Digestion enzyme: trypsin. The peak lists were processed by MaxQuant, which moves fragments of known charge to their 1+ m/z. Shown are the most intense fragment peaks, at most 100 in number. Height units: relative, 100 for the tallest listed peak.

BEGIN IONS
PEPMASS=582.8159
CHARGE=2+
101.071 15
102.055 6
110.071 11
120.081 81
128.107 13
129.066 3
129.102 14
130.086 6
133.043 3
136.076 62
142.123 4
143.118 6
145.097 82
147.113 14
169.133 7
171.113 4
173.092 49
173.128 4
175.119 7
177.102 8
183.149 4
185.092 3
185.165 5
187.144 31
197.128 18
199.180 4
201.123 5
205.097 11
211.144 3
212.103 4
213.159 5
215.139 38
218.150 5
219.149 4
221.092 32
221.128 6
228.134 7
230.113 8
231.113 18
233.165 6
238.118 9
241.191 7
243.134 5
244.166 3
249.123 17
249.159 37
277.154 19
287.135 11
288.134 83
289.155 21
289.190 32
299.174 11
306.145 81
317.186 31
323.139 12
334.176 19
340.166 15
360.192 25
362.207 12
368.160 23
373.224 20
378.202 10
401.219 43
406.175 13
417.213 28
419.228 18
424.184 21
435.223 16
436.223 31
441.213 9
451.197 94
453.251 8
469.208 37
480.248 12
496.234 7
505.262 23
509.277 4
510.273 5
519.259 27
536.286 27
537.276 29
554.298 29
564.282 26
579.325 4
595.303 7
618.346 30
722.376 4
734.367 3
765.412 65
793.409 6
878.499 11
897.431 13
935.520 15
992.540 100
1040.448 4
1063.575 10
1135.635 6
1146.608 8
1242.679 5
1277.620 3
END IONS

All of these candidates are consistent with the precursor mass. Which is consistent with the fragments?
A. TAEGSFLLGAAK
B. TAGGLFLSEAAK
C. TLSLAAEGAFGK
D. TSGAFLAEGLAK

Chosen: B (TAGGLFLSEAAK). Matching b and y ions: 6 for A, 13 for B, 3 for C and 3 for D.

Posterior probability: 0.99
Ions assigned: 147.113 [y1]; 218.150 [y2]; 289.190 [y3]; 505.262 [y5]; 618.346 [y6]; 765.412 [y7]; 878.499 [y8]; 935.520 [y9]; 992.540 [y10]; 1063.575 [y11]; 173.092 [b2]; 230.113 [b3]; 287.135 [b4]; 129.102 [y1-H2O]; 130.086 [y1-NH3]; 201.123 [y2-NH3]; 212.103 [b3-H2O]; 145.097 [a2]; 228.134 [int(GGL)]; 299.174 [int(AGGL)]; 102.055 [E immonium]; 120.081 [F immonium]